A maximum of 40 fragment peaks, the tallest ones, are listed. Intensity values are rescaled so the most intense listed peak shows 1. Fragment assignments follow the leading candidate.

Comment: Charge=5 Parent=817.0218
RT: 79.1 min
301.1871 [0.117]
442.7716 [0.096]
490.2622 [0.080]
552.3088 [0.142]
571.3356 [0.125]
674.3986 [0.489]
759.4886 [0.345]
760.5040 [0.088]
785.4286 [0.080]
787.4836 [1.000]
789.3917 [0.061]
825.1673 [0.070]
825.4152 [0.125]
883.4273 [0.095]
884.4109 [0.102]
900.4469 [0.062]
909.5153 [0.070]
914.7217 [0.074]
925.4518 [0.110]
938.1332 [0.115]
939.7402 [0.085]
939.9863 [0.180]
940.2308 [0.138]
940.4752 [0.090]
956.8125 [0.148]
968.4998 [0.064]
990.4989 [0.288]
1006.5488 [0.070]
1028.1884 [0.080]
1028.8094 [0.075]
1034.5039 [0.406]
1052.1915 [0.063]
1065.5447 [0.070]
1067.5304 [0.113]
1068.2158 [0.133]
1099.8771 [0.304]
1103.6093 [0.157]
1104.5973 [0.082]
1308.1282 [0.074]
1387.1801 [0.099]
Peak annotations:
909.5153 → y9
1006.5488 → y10 +P
1103.6093 → y11 +P
552.3088 → y11^2+
Assignment: RQAFTPSSTMMEVFLQEKPPAVATSTAAPPPPSSPLPSK
P(correct): 0.60
Not ruled out: -

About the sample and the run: Sample: Mus musculus. Sample details: strain: NRAS-mutated mouse melanoma cells; material: cultured melanoma cells; medium: HAM F-12 with 10% fetal bovine serum; extract: anti-ARAF immunoprecipitation, on-bead tryptic digest. Cleavage enzyme: trypsin. The peptide ions were fragmented by HCD; the mass spectrometer was Q Exactive HF-X.